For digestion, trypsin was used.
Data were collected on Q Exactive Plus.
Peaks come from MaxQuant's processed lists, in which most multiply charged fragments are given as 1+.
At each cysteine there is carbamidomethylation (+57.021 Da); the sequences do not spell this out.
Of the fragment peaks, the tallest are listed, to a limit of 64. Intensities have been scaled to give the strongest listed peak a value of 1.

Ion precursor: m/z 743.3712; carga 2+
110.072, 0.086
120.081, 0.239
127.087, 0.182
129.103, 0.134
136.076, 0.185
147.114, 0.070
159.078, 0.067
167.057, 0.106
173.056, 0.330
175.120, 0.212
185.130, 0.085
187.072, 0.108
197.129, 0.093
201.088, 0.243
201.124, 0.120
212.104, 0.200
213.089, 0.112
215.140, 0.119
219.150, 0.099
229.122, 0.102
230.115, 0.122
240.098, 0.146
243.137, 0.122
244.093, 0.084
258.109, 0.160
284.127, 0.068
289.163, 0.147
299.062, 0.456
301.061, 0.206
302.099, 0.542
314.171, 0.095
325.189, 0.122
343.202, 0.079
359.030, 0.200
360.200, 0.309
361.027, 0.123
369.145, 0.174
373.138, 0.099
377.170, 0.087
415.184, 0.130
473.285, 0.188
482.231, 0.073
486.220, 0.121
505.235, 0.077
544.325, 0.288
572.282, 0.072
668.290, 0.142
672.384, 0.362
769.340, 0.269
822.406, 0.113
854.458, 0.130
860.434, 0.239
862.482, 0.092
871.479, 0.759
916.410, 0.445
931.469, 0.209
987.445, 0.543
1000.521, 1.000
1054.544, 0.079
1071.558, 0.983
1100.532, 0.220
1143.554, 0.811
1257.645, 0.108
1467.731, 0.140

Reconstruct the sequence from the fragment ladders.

For the precursor at m/z 743.3712 in charge state 2+, the neutral mass is 1484.728 Da.

y series read C-terminus first; origin at water plus a proton (19.018):
y1 175.120: +156.102 = R
y2 289.163: +114.043 = N
y3 360.200: +71.037 = A
y4 473.285: +113.085 = L/I
y5 544.325: +71.040 = A
y6 672.384: +128.059 = Q
y8 871.479: +199.095 = tentatively A + Q, order unknown
y9 1000.521: +129.042 = E
y10 1071.558: +71.037 = A
Step from the final y ion to the whole peptide (MH+): 414.18 = a gap, left open

b series (read from the N-terminus; start 1.007, a proton):
b2 173.056: +172.049 = tentatively D + G, order unknown
b3 302.099: +129.043 = E
b4 415.184: +113.085 = L/I
b5 486.220: +71.036 = A

Sequence with mass gaps: {172.049}ELAE{199.095}QALANR. L is written for L/I.

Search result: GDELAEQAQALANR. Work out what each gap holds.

Gap 172.049 -> GD (172.048)
Gap 199.095 -> QA (199.096)
The whole peptide comes to 1484.722 Da, against 1484.728 measured.

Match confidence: 99%
Ions assigned: 175.120 y1 | 289.163 y2 | 360.200 y3 | 473.285 y4 | 544.325 y5 | 672.384 y6 | 871.479 y8 | 1000.521 y9 | 1071.558 y10 | 173.056 b2 | 302.099 b3 | 415.184 b4 | 486.220 b5 | 854.458 y8-NH3 | 185.130 internal-LA | 201.088 internal-AE | 215.140 internal-EL-CO | 230.115 internal-EQ-CO | 240.098 internal-EQ-H2O | 243.137 internal-EL | 258.109 internal-EQ | 314.171 internal-ELA